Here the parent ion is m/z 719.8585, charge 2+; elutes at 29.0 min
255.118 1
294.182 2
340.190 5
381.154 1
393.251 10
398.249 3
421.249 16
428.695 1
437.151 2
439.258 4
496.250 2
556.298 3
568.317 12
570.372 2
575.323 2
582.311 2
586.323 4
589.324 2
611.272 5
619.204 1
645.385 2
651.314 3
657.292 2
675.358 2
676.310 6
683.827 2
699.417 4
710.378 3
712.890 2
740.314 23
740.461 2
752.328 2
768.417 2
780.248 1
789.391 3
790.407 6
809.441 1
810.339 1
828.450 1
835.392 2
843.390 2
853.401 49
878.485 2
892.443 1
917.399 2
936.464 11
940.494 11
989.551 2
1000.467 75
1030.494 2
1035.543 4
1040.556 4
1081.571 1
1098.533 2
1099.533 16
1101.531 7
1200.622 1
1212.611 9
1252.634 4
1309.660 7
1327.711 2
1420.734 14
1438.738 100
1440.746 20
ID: EPIVFIEDM(ox)TTK
Reliability: near certain, 99%
Alternative assignments: nothing close
Chemical formula: C64H103N13O22S | Calculated mass: 1437.7061 Da | Error: -2.6 ppm | Stretches of unproven order: M9-K12
Assignments: y8 at 1000.467 | y7 at 853.401 | y6 at 740.314 | y9 at 1099.533 | b4-H2O at 421.249 | b5-H2O at 568.317 | y8-CH4SO at 936.464 | y10 at 1212.611 | y11 at 1309.660 | b3 at 340.190 | y5 at 611.272 | b5 at 586.323 | y9-CH4SO at 1035.543 | b4 at 439.258 | b6 at 699.417 | y4 at 496.250 | y7-H2O at 835.392 | b7 at 828.450

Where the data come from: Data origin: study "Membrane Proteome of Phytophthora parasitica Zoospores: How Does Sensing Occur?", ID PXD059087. Species of origin: Phytophthora nicotianae. The study asks which membrane proteins of Phytophthora parasitica zoospores could mediate environmental sensing, and whether they are polarized between flagella and cell body. Flagella and cell bodies were separated by vortexing, enriched for membrane proteins, gel-fractionated into bands and analysed by label-free LC-MS/MS in four biological replicates per fraction. Experimental condition: material: zoospore flagella membrane fraction; time: zoospore stage; medium: V8 liquid medium, then 2% water agar for 7 days, zoospores released in water; extract: membrane-enriched (Mem-PER), SDS-PAGE gel band in-gel tryptic digest. Proteolysis: trypsin. The data come from timsTOF Pro.